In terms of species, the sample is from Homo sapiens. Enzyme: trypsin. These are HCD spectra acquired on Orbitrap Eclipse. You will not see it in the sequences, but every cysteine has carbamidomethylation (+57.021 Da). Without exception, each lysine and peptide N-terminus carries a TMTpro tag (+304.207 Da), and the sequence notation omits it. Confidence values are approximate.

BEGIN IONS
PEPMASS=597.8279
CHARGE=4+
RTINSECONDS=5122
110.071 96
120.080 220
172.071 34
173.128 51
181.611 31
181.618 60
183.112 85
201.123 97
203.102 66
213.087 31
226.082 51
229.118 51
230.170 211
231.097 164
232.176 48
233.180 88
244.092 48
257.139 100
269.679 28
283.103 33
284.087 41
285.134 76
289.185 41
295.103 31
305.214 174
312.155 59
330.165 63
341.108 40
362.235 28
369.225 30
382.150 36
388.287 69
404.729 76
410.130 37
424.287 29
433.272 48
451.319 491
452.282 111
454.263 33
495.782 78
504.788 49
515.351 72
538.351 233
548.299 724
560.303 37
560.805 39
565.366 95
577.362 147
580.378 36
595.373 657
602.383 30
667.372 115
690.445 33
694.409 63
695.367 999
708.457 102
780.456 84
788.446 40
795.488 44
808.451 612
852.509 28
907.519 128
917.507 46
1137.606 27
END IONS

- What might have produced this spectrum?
  1. GADFLVTEVENGGSLGSK (firm)

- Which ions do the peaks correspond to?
  120.08 imm. F | 172.07 int NG | 173.13 int VT-CO | 183.11 int VT-H2O | 201.12 int VT | 203.10 int TE-CO | 213.09 int TE-H2O | 226.08 int EN-H2O | 229.12 int EV | 231.10 int TE | 244.09 int EN | 269.68 y(2)++ | 289.19 y(3)-H2O++ | 305.21 cleaved tag | 312.16 int VTE-H2O | 330.17 int VTE | 362.24 b(1) | 433.27 b(2) | 451.32 y(1) | 538.35 y(2) | 548.30 b(3) | 577.36 y(3)-H2O | 595.37 y(3) | 667.37 a(4) | 690.45 y(4)-H2O | 695.37 b(4) | 708.46 y(4) | 780.46 a(5) | 795.49 y(5) | 808.45 b(5) | 852.51 y(6) | 907.52 b(6) | 1137.61 b(8)

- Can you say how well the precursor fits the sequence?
  Calculated m/z: 597.8280; error: -0.2 ppm.